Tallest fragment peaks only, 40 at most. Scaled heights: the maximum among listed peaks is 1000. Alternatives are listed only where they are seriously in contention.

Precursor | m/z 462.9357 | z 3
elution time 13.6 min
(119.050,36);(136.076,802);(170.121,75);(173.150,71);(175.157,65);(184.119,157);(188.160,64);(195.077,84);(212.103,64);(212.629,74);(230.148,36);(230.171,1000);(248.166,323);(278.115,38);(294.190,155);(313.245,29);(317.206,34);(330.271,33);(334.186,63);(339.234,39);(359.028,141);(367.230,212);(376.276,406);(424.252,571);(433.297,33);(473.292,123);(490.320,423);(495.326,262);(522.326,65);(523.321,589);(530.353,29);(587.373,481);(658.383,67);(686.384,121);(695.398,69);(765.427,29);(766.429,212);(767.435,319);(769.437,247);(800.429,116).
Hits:
  [TMT6plex]-HGVYNPNK[TMT6plex] | very high
Chemical formula: C57[13C]8H101N15[15N]2O16
Calculated mass: 1385.7821 Da
Error: +2.3 ppm
Explained intensity: 73%
Bonds covered: 7 of 7
From protein: Malate dehydrogenase, mitochondrial (MDH2, P40926)
Position in protein: 158-165
Taxon: Homo sapiens
Fragment assignments:
136.076	imm. Y
184.119	b1++
212.103	int NP
212.629	b2++
230.171	whole tag
278.115	int YN
294.190	y3++
339.234	a1
367.230	b1
376.276	y1
424.252	b2
473.292	y2-NH3
490.320	y2
495.326	a3
523.321	b3
587.373	y3
686.384	b4
800.429	b5

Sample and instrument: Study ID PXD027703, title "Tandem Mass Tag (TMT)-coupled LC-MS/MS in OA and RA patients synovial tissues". The sample was prepared from Homo sapiens. Sample details: run type: fraction series; material: synovial tissue; mixed groups: rheumatoid arthritis pools and osteoarthritis pools; extract: high pH reversed-phase peptide fraction. Proteolytic enzyme: trypsin. Instrument: Q Exactive, HCD.